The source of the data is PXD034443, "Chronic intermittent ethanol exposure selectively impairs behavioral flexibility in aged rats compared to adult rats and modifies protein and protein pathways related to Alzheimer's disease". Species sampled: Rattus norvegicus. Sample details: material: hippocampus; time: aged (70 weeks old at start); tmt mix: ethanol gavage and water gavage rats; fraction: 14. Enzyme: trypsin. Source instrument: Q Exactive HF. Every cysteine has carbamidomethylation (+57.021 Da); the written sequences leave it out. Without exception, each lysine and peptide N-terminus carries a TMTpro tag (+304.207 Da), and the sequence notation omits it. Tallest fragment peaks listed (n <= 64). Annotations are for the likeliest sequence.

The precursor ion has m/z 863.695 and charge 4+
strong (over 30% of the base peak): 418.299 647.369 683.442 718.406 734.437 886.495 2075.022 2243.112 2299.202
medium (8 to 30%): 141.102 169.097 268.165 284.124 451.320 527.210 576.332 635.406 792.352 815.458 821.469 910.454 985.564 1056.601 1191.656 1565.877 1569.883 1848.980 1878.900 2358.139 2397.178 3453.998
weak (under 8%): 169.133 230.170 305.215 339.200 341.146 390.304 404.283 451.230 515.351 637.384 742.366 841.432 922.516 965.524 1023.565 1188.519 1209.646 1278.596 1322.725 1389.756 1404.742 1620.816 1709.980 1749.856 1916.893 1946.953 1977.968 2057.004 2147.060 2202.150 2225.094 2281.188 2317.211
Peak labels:
* 268.165 = internal APV
* 284.124 = internal PAD
* 305.215 = whole tag
* 341.146 = internal PADG
* 390.304 = a1
* 418.299 = b1
* 451.320 = y1
* 515.351 = b2
* 527.210 = internal PADGAD
* 635.406 = y3
* 683.442 = b4
* 965.524 = y7
* 1209.646 = b10
* 1404.742 = y11
* 1620.816 = y13
* 1749.856 = y14
* 1878.900 = y15
* 1977.968 = y16
* 2057.004 = y17-H2O
* 2075.022 = y17
* 2225.094 = y19-H2O
* 2243.112 = y19
* 2358.139 = y20
Best candidate: LPPAPADGADPAPVEESEARPDGEGSPSK
Chance of being right: 0.99
Other candidates: nothing close
Mods: only the fixed ones | Elemental formula: C136[13C]14H237N35[15N]4O53 | Monoisotopic mass: 3450.7400 Da | Matched intensity: 38% | Source protein: Breakpoint cluster region protein (Bcr, F1LXF1) | Location: 97-125 | Organism: Rattus norvegicus | Order not shown by the fragments: P3-A4, P5-A9, P11-A12, S17-E18, A19-D22, G23-S26, P27-S28